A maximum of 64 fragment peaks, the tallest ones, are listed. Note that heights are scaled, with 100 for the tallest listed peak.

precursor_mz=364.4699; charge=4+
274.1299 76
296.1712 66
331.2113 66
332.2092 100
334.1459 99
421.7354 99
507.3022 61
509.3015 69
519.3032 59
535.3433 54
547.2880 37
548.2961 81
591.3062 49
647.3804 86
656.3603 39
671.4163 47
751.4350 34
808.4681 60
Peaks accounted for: 331.2113: y3 +GVR | 671.4163: y7 | 808.4681: y8 +H | 647.3804: b6
Putative peptide: TLHPVVHGGLLGVR (about even, 60%)

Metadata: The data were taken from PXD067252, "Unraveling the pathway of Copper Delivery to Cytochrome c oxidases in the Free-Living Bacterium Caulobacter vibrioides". Derived from Caulobacter vibrioides NA1000. Recorded for this sample: strain: NA1000; material: whole cells. Proteolysis: trypsin. Measured on timsTOF Pro.